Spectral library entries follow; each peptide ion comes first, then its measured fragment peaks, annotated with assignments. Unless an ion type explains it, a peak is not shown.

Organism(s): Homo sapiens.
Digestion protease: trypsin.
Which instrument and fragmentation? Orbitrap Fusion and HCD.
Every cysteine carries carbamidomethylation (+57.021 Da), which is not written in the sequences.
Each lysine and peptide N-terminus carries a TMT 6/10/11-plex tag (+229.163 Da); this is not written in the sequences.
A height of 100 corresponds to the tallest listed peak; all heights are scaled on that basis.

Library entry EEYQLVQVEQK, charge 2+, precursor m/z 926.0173
230.170	100	cleaved tag
331.218	19	a1
359.212	38	b1
376.275	38	y1
460.260	21	a2
488.254	61	b2
504.335	34	y2
623.324	16	a3
633.378	43	y3
651.318	39	b3
732.446	30	y4
751.382	23	a4
779.377	88	b4
842.496	8	y5-18
843.480	12	y5-17
860.504	38	y5
864.467	15	a5
892.460	77	b5
917.511	17	prec-17^2
959.574	28	y6
963.537	7	a6
991.528	55	b6
1072.655	19	y7
1091.599	6	a7
1119.588	39	b7
1200.713	11	y8
1218.652	17	b8
1347.695	12	b9
1363.784	8	y9
Match confidence: 99%

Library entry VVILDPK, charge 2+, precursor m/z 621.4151
230.170	41	cleaved tag
301.243	14	a1
329.238	24	b1
376.275	12	y1
400.312	3	a2
428.306	21	b2
473.328	100	y2
513.396	2	a3
541.390	15	b3
588.354	4	y3
654.475	6	b4
701.432	3	y4
769.501	33	b5
814.521	3	y5
913.594	4	y6
Match confidence: 90%
Competing matches: VVLLDPK [5%]

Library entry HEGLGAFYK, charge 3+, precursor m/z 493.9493
120.080	100	Imm-F
136.075	35	Imm-Y
184.117	3	b1^2
230.169	32	cleaved tag
248.637	12	b2^2
268.143	3	b3-18^2
277.149	47	b3^2
324.685	3	b4-18^2
333.691	14	b4^2
339.233	4	a1
353.195	3	b5-18^2
362.202	60	b5^2
367.228	25	b1
376.274	77	y1
397.719	4	b6^2
468.277	4	a2
496.269	13	b2
535.276	3	b3-18
539.337	83	y2
553.291	55	b3
638.376	10	a4
666.379	9	b4
686.403	26	y3
723.397	35	b5
757.443	5	y4
766.438	12	a6
794.433	18	b6
814.468	9	y5
Match confidence: 99%

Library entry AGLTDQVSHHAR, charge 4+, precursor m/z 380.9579
158.092	22	y1-17
175.118	100	y1
230.169	48	cleaved tag
246.157	11	y2
358.228	53	b2
383.211	20	y3
443.316	16	a3
471.311	25	b3
607.298	16	y5
Match confidence: 99%